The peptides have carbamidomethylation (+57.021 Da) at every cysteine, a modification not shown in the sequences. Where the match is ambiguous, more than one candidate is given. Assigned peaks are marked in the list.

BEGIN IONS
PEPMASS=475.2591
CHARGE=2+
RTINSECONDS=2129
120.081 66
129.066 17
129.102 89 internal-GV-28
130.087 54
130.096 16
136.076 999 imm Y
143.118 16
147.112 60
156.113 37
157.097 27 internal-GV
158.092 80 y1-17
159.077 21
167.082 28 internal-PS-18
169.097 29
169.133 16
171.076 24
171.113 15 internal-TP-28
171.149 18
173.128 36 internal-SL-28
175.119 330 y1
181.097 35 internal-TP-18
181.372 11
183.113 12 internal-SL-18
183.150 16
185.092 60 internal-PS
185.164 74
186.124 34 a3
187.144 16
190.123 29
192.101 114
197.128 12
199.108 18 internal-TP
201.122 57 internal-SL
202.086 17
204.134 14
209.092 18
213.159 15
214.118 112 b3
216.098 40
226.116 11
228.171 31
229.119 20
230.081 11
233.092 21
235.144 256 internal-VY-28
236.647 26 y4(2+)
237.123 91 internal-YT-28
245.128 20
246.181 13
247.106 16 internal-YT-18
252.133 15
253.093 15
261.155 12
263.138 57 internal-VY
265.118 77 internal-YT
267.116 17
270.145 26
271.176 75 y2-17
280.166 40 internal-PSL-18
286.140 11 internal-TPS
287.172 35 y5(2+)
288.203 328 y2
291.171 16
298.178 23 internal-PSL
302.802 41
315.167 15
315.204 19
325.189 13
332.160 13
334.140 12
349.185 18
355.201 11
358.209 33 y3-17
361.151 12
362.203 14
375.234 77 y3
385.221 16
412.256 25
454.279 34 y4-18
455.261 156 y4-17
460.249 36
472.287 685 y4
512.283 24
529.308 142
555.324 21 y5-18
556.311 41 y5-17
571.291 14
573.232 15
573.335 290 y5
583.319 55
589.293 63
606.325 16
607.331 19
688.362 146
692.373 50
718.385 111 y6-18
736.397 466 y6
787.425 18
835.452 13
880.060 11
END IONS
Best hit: GGVYTPSLR
ID confidence: 0.99
Calculated mass: 948.5029 Da
Mass error: +0.8 ppm
Backbone bonds with an ion: 6 of 8
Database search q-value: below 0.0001
Neutral mass: 948.504 Da
Residues whose order the peaks leave open: G1-V3

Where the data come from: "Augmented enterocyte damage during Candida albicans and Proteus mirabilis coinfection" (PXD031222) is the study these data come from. The study covers Candida albicans and Proteus mirabilis HI4320. Conditions of this sample: strain: HI4320; medium: KBM cell culture medium; treatment: none (unconditioned medium); time: 5 h. Digest: trypsin. MS/MS acquired on Q Exactive HF.